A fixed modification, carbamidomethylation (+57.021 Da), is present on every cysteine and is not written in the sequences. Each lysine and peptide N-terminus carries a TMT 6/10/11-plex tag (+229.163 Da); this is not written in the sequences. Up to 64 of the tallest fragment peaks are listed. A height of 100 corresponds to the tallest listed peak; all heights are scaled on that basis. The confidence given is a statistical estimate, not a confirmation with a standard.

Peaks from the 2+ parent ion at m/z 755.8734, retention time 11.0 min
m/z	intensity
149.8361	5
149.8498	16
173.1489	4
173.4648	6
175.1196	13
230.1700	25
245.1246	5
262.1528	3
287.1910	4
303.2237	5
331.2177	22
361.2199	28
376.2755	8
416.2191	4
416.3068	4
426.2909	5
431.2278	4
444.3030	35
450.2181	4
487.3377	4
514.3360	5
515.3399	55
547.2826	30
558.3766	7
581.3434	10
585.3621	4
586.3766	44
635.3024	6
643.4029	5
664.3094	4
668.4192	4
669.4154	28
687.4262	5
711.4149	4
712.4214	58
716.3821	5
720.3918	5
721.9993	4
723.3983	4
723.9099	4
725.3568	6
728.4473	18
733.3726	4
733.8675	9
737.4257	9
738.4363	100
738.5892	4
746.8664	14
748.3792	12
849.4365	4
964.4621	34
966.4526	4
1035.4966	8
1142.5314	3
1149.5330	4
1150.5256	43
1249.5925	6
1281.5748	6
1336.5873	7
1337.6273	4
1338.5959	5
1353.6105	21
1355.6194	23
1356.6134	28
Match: GM(+31.99)QGLTDADVSR
Match probability: 0.90
Monoisotopic mass: 1509.7296 Da
Precursor mass error: +1.7 ppm
Intensity explained: 28%
Cleavages seen: 10 of 11
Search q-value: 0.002
Protein's organism: Chlamydomonas reinhardtii
Residues whose order the peaks leave open: Q3-G4
Ion assignments: 175.1196: y1, 262.1528: y2, 361.2199: y3, 547.2826: y5, 287.1910: b1, 450.2181: b2, 635.3024: b4, 748.3792: b5, 849.4365: b6, 964.4621: b7, 1035.4966: b8, 1150.5256: b9, 1249.5925: b10, 245.1246: y2-17, 720.3918: a5, 746.8664: prec-18(2+), 230.1700: tag ion

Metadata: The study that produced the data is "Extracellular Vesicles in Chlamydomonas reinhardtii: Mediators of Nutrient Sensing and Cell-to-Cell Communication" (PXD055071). organism=Chlamydomonas reinhardtii. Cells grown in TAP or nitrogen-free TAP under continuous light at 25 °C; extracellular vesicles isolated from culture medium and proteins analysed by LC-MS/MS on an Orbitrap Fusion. Experimental condition: material: extracellular vesicles from culture medium. The digest was prepared with trypsin. Instrument = Orbitrap Fusion; fragmentation = HCD.